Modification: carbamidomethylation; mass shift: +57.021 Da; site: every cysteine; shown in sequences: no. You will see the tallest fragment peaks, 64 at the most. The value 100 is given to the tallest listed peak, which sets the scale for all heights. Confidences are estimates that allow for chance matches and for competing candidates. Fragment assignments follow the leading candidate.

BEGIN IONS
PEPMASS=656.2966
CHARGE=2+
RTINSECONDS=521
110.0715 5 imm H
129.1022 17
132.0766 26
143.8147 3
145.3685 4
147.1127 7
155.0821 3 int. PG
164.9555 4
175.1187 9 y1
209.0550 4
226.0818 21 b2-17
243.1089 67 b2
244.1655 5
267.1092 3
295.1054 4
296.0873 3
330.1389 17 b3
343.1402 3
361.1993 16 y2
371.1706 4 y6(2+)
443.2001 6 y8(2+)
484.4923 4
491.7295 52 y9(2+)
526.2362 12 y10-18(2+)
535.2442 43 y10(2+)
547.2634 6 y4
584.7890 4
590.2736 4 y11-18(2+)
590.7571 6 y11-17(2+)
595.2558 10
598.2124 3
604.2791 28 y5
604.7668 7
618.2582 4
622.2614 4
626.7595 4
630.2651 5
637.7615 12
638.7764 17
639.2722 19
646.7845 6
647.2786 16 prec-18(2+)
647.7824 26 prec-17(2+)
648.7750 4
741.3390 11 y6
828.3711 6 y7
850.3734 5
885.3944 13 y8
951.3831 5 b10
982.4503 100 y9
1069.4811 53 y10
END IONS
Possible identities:
1. NQSPGSHGGEWR, 99%
Formula: C54H78N20O19; Calculated mass: 1310.5752 Da; Mass error: +2.6 ppm; Matched intensity: 73%; Cleavages seen: 9 of 11; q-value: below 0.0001; Residues whose order the peaks leave open: N1-Q2, G9-E10

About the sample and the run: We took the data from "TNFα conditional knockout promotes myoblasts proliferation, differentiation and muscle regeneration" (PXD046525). In terms of species, the sample is from Mus musculus. Digestion of the proteins employed trypsin. Setup: Orbitrap Exploris 480, HCD.